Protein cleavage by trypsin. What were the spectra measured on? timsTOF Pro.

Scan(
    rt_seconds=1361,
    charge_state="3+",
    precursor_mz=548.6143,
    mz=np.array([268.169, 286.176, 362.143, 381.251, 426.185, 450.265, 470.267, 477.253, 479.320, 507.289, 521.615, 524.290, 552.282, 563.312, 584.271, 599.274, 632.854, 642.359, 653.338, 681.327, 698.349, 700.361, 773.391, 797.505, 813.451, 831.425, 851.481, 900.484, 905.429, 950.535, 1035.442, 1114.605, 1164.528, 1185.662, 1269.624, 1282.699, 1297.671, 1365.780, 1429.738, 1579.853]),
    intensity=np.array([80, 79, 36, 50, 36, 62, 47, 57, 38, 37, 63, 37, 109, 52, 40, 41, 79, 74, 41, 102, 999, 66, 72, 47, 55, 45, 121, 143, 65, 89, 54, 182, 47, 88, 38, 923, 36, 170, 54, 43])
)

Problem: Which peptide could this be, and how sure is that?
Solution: VDM(ox)PATLSIHLESSK
Confidence: confident
Other candidates: n/a

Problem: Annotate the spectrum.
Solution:
m/z 268.17: internal-ATL-H2O
m/z 286.18: internal-ATL
m/z 362.14: b3+
m/z 470.27: internal-PATLS
m/z 477.25: y13+++
m/z 507.29: y9++
m/z 563.31: y5+
m/z 632.85: y12-H2O++
m/z 653.34: b12-H2O++
m/z 700.36: y6+
m/z 813.45: y7+
m/z 900.48: y8+
m/z 1114.61: y10+
m/z 1185.66: y11+
m/z 1282.70: y12+
m/z 1429.74: y13+